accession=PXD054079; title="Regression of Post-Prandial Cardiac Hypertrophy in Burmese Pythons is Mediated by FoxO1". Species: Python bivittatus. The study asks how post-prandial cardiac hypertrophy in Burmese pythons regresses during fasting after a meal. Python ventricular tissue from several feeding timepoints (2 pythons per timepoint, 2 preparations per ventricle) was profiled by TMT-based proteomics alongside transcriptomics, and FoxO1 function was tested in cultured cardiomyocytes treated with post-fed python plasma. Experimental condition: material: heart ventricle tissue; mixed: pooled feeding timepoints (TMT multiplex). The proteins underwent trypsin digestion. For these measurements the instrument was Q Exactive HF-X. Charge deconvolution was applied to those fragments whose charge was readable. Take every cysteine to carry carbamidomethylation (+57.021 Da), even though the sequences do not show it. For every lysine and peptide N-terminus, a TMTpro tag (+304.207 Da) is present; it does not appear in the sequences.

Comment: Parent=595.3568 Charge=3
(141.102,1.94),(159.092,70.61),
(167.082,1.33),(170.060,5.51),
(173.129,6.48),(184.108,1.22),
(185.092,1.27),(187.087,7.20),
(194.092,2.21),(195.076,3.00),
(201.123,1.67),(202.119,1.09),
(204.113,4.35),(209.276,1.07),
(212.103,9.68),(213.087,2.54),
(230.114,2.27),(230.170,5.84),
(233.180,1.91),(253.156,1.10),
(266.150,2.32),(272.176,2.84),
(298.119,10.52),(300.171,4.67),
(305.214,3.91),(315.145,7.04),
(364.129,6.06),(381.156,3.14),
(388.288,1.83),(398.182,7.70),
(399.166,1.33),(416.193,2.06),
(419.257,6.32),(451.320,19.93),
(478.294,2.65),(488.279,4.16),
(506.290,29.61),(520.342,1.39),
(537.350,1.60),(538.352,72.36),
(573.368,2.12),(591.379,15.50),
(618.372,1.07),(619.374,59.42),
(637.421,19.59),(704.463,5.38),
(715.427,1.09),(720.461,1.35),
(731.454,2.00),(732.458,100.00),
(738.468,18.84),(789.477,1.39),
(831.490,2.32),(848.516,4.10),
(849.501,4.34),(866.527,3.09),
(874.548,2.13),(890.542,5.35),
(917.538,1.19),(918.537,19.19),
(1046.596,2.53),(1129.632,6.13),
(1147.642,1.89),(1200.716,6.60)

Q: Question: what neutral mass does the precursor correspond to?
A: Computed: 1783.049 Da. Method: (m/z − 1.00728) × 3.

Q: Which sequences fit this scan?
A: NSILWQTVSK
Match confidence: 0.99
Close rivals: none in contention

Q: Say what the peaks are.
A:
  732.458 b4
  538.352 y2
  159.092 immonium W
  619.374 b3
  506.290 b2
  451.320 y1
  637.421 y3
  918.537 b5
  738.468 y4
  591.379 a3
  212.103 int. QT-H2O
  398.182 int. WQT-H2O
  315.145 int. WQ
  173.129 int. SI-CO
  419.257 b1
  1129.632 b7-H2O
  704.463 a4
  890.542 a5
  300.171 int. LW
  849.501 y5-NH3
  488.279 b2-H2O
  848.516 y5-H2O
  305.214 cleaved tag
  866.527 y5
  272.176 int. LW-CO
  478.294 a2
  1046.596 b6
  230.114 int. QT
  416.193 int. WQT
  1147.642 b7
  201.123 int. SI
  520.342 y2-H2O
  720.461 y4-H2O
  202.119 int. QT-CO
  715.427 b4-NH3